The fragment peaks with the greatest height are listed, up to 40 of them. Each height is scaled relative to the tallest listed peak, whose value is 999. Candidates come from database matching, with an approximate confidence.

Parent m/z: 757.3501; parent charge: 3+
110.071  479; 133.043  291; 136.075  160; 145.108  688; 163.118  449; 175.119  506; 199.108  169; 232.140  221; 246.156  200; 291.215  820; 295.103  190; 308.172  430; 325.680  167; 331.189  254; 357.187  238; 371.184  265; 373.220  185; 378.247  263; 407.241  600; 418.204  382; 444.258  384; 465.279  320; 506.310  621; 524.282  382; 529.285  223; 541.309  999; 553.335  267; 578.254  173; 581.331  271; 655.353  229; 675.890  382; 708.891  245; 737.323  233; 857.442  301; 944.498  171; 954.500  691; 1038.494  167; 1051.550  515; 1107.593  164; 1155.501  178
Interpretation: [+144.1021]-WLHC[+57.0215]M[+15.9949]TDDPPTTNPPTAR
How sure: 0.99
PTMs: an iTRAQ 4-plex tag on the N-terminus, carbamidomethylation on C4 and oxidation on M5 | Elemental formula: C94[13C]3H148N27[15N]O31S2 | Theoretical neutral mass: 2269.0378 Da | Error: -4.1 ppm | Bonds covered: 11 of 17 | Protein's organism: Mus musculus | Observed mass: 2269.028 Da | Order not fixed by the main ion series: L2-H3, M5-D8, P15-T16
Fragment annotation:
110.071  479 = immonium H; 133.043  291 = immonium C(cam); 136.075  160 = none; 145.108  688 = cleaved tag; 163.118  449 = none; 175.119  506 = y1; 199.108  169 = PT internal; 232.140  221 = none; 246.156  200 = y2; 291.215  820 = none; 295.103  190 = none; 308.172  430 = none; 325.680  167 = none; 331.189  254 = b1; 357.187  238 = none; 371.184  265 = b4 2+; 373.220  185 = none; 378.247  263 = none; 407.241  600 = none; 418.204  382 = none; 444.258  384 = y4; 465.279  320 = none; 506.310  621 = none; 524.282  382 = y5-NH3; 529.285  223 = none; 541.309  999 = y5; 553.335  267 = a3; 578.254  173 = none; 581.331  271 = b3; 655.353  229 = y6; 675.890  382 = none; 708.891  245 = none; 737.323  233 = none; 857.442  301 = y8; 944.498  171 = none; 954.500  691 = y9; 1038.494  167 = none; 1051.550  515 = y10; 1107.593  164 = none; 1155.501  178 = b8-CH4SO

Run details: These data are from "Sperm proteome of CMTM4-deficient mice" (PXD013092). The biological source of the sample is Mus musculus. Sample details: material: sperm; itraq mix: Cmtm4 knockout and wild type. Proteins were proteolysed with trypsin. Acquisition instrument: Q Exactive.